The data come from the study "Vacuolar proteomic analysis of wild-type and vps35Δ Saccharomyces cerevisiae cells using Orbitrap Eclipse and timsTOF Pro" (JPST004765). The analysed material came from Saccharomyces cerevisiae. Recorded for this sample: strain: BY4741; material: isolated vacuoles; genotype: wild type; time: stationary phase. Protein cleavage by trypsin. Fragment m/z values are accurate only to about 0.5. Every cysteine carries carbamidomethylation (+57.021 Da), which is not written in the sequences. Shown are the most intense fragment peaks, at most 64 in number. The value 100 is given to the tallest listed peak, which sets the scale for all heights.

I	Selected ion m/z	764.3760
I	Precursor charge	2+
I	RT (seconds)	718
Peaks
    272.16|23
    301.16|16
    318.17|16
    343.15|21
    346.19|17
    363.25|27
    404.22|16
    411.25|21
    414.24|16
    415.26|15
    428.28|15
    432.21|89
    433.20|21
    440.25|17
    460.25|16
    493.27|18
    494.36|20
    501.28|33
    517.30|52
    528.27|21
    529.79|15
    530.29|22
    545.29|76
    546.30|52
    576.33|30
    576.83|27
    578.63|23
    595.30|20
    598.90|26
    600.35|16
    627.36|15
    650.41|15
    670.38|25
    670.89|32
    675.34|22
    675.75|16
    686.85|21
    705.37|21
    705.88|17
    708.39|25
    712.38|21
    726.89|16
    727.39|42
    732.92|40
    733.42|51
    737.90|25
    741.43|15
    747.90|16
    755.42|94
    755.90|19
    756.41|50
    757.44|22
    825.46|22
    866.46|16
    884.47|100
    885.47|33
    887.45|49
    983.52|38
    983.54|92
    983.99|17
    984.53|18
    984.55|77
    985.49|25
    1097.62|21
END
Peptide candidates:
- STENIVENM(+15.99)LHPK - 99%
Modifications: oxidation on M9; Calculated mass: 1526.7399 Da; Precursor mass error: -1.6 ppm; Explained intensity: 35%; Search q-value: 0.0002; Precursor neutral mass: 1526.737 Da; Cleavage: one end was not made by the enzyme; Residues the ladder does not order: S1-T2, E7-N8, L10-K13
Interpreted peaks: 318.17 (b3), 363.25 (y3-H2O), 404.22 (a4), 414.24 (b4-H2O), 432.21 (b4), 433.20 (b4 13C), 494.36 (y4), 517.30 (a5), 528.27 (b5-NH3), 545.29 (b5), 627.36 (b6-NH3), 670.38 (y11 2+), 866.46 (y7-H2O), 884.47 (y7), 885.47 (y7 13C), 887.45 (b8), 983.54 (y8)